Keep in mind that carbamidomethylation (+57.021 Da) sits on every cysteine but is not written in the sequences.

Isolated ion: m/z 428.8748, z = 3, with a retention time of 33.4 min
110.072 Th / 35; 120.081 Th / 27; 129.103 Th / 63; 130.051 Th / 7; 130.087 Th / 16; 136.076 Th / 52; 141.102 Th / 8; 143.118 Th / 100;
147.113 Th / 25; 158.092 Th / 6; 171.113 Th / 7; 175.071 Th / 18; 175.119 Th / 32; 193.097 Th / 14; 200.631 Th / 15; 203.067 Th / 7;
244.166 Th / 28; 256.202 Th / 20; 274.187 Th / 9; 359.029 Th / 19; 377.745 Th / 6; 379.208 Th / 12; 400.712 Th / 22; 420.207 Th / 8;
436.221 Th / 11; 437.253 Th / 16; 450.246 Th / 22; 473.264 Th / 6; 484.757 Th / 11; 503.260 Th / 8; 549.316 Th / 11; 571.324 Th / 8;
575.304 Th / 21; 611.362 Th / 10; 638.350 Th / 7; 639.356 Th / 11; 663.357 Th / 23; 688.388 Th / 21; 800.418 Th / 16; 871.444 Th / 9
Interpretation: DSNPAHNVAGFR [0.99]
Precursor error: +1.5 ppm; Matched intensity: 32%; Backbone bonds with an ion: 8 of 11
Labelled peaks:
110.072 Th / 35 (H immonium); 120.081 Th / 27 (F immonium); 129.103 Th / 63 (none); 130.051 Th / 7 (none); 130.087 Th / 16 (none); 136.076 Th / 52 (none); 141.102 Th / 8 (none); 143.118 Th / 100 (none);
147.113 Th / 25 (none); 158.092 Th / 6 (y1-NH3); 171.113 Th / 7 (none); 175.071 Th / 18 (a2); 175.119 Th / 32 (y1); 193.097 Th / 14 (none); 200.631 Th / 15 (none); 203.067 Th / 7 (b2);
244.166 Th / 28 (none); 256.202 Th / 20 (none); 274.187 Th / 9 (none); 359.029 Th / 19 (none); 377.745 Th / 6 (none); 379.208 Th / 12 (y3); 400.712 Th / 22 (y7 2+); 420.207 Th / 8 (none);
436.221 Th / 11 (none); 437.253 Th / 16 (none); 450.246 Th / 22 (y4); 473.264 Th / 6 (none); 484.757 Th / 11 (y9 2+); 503.260 Th / 8 (none); 549.316 Th / 11 (y5); 571.324 Th / 8 (none);
575.304 Th / 21 (none); 611.362 Th / 10 (none); 638.350 Th / 7 (none); 639.356 Th / 11 (none); 663.357 Th / 23 (y6); 688.388 Th / 21 (none); 800.418 Th / 16 (y7); 871.444 Th / 9 (none)

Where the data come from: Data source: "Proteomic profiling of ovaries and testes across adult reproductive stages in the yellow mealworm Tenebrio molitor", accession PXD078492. The sample under study is from Tenebrio molitor. Sample conditions: material: ovary; time: 1 days post-eclosion. Digestion of the proteins employed trypsin. MS instrument: Q Exactive HF | fragmentation: HCD.